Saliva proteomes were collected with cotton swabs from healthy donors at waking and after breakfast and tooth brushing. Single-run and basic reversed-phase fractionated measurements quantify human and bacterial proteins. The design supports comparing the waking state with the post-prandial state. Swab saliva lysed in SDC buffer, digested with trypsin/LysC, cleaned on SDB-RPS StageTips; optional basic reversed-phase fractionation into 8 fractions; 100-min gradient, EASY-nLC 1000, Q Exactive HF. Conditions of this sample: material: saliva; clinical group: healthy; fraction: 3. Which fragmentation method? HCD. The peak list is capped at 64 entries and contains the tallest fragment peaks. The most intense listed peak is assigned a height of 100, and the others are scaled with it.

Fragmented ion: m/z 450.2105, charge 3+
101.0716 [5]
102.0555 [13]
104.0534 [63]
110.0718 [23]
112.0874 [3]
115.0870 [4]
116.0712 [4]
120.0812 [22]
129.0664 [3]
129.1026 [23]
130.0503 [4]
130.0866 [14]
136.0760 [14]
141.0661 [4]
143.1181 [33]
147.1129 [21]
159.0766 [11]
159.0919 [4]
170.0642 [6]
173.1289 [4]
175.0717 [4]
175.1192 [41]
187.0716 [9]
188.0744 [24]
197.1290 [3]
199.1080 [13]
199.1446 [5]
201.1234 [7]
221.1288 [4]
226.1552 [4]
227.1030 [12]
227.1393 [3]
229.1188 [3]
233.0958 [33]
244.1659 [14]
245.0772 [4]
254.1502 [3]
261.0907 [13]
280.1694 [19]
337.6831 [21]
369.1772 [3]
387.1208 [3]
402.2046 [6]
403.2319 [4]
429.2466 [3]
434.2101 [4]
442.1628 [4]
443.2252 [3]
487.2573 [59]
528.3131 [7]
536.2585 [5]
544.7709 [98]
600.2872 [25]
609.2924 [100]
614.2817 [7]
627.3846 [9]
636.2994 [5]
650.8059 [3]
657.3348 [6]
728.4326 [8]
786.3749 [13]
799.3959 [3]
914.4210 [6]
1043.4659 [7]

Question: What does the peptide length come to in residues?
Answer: Peptide length = 11 residues.

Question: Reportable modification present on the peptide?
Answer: No modification to report.

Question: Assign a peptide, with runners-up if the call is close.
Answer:
#1 MEDAVEDRLDR [99%]

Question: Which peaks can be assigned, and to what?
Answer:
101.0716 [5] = unassigned
102.0555 [13] = immonium E
104.0534 [63] = immonium M
110.0718 [23] = unassigned
112.0874 [3] = immonium R-NH3
115.0870 [4] = unassigned
116.0712 [4] = unassigned
120.0812 [22] = unassigned
129.0664 [3] = unassigned
129.1026 [23] = unassigned
130.0503 [4] = unassigned
130.0866 [14] = unassigned
136.0760 [14] = unassigned
141.0661 [4] = unassigned
143.1181 [33] = unassigned
147.1129 [21] = unassigned
159.0766 [11] = DA-CO internal
159.0919 [4] = unassigned
170.0642 [6] = unassigned
173.1289 [4] = unassigned
175.0717 [4] = unassigned
175.1192 [41] = y1
187.0716 [9] = DA internal
188.0744 [24] = unassigned
197.1290 [3] = unassigned
199.1080 [13] = unassigned
199.1446 [5] = unassigned
201.1234 [7] = VE-CO internal
221.1288 [4] = unassigned
226.1552 [4] = unassigned
227.1030 [12] = unassigned
227.1393 [3] = unassigned
229.1188 [3] = VE internal
233.0958 [33] = a2
244.1659 [14] = unassigned
245.0772 [4] = ED internal
254.1502 [3] = unassigned
261.0907 [13] = b2
280.1694 [19] = y4^2
337.6831 [21] = y5^2
369.1772 [3] = unassigned
387.1208 [3] = unassigned
402.2046 [6] = y6^2
403.2319 [4] = y3
429.2466 [3] = unassigned
434.2101 [4] = unassigned
442.1628 [4] = unassigned
443.2252 [3] = y7-NH3^2
487.2573 [59] = y8^2
528.3131 [7] = unassigned
536.2585 [5] = y9-NH3^2
544.7709 [98] = y9^2
600.2872 [25] = y10-H2O^2
609.2924 [100] = y10^2
614.2817 [7] = unassigned
627.3846 [9] = unassigned
636.2994 [5] = unassigned
650.8059 [3] = unassigned
657.3348 [6] = y5-NH3
728.4326 [8] = unassigned
786.3749 [13] = y6-NH3
799.3959 [3] = unassigned
914.4210 [6] = unassigned
1043.4659 [7] = unassigned